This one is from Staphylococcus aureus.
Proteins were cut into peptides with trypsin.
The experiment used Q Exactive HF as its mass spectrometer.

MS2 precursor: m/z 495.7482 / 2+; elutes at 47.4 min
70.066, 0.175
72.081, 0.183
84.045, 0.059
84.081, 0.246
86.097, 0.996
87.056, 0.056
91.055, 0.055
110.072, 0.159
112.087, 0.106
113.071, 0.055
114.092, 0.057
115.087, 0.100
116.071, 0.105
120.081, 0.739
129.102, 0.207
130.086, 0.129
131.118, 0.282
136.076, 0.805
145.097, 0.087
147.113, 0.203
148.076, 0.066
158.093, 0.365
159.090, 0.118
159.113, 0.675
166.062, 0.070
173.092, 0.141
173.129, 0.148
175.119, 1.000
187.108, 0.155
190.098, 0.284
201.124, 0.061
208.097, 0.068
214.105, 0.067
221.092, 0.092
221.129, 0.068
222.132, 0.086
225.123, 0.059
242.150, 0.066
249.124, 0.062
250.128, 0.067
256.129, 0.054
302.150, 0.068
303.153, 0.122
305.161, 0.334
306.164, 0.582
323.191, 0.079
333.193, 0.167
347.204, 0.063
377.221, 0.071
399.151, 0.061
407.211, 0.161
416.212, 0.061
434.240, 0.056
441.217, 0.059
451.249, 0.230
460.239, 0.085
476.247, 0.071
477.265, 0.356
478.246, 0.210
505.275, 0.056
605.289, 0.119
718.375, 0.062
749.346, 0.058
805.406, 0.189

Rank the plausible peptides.
LQEDATWK [99%]

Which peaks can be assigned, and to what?
* 147.113 = y1
* 333.193 = y2
* 434.240 = y3
* 505.275 = y4
* 749.346 = y6
* 242.150 = b2
* 129.102 = y1-H2O
* 130.086 = y1-NH3
* 225.123 = b2-NH3
* 84.045 = immonium E-H2O
* 84.081 = immonium K-NH3
* 86.097 = immonium L/I
* 159.090 = immonium W